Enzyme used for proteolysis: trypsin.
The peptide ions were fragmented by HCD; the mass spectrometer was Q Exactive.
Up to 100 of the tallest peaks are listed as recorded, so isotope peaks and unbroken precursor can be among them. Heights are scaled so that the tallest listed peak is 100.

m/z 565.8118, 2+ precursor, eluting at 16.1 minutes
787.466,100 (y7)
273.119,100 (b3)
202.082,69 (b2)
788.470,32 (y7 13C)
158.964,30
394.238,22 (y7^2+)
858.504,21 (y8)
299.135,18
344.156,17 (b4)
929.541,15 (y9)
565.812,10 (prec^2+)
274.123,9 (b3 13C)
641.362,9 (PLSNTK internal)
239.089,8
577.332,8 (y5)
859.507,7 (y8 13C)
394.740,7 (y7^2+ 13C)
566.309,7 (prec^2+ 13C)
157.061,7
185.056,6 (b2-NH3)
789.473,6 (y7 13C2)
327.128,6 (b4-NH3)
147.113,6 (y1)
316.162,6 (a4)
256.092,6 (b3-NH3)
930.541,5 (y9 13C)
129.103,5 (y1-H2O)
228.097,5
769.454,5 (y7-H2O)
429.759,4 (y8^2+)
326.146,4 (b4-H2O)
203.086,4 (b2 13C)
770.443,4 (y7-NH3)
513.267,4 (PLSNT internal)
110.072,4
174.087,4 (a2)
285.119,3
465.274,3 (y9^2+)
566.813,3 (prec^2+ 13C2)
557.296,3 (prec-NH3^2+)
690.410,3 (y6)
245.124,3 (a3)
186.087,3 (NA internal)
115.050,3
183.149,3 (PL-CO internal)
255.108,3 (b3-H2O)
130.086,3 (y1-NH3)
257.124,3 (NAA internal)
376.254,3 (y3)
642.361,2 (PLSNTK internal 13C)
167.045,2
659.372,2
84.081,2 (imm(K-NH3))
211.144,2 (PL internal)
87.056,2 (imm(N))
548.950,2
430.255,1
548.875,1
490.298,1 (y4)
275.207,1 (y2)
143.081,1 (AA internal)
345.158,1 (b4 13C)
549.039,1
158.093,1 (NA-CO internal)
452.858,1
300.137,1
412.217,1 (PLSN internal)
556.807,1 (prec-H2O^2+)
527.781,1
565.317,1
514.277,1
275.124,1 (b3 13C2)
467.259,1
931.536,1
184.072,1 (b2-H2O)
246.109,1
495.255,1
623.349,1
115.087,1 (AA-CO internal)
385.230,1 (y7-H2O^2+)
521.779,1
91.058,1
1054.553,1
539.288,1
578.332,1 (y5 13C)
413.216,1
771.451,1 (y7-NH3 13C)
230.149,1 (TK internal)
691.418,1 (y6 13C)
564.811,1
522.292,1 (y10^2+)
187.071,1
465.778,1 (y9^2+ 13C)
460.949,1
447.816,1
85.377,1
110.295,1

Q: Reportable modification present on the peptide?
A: No, none.

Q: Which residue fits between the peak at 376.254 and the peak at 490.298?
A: Gap: 114.044 | Match: asparagine (N) | Residue mass: 114.043

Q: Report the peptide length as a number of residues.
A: Number of residues: 11.

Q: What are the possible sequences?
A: SNAAPLSNTKK, probability 99%

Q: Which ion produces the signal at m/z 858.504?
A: That's y8 at m/z 858.504, in other words the last 8 residues (APLSNTKK), charge 1+.

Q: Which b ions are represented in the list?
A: b2, b3 and b4.

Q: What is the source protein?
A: PHD finger protein 3 (PHF3, Q92576), residues 150 to 160.

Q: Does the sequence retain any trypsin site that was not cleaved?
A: 1 found, after K10.